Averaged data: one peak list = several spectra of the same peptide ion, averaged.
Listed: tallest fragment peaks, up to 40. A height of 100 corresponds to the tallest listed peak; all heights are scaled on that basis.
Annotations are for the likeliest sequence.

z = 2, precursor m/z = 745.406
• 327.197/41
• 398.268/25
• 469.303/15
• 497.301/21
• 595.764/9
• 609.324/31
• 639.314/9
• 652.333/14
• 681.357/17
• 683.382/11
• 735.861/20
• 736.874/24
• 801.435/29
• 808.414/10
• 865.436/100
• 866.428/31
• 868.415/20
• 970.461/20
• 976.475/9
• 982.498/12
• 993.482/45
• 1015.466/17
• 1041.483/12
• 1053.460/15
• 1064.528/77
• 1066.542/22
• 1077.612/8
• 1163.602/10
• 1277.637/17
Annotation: 609.324 is y5, 808.414 is y7 +QA, 865.436 is y8 +G, 993.482 is y9 +Q, 1064.528 is y10 +A, 1163.602 is y11 +V, 1277.637 is y12 +N, 639.314 is y12++, 327.197 is b3 +VLN, 497.301 is b5 +VA, 982.498 is b10, 801.435 is y8-CH4SO, 976.475 is y9-NH3, 1077.612 is b11-H2O, 469.303 is a5, 736.874 is p-NH3++, 866.428 is y8 iso1
First choice: VLNVAQGQATLTM[Oxidation]K - firm
PTMs: oxidation on M13
Molecular formula: C63H112N18O21S
Bonds covered: 8 of 13
Order taken from the database: V1-L2, Q8-A9, L11-K14

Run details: Material from Zea mays was analysed. MS2 fragmentation method: CID.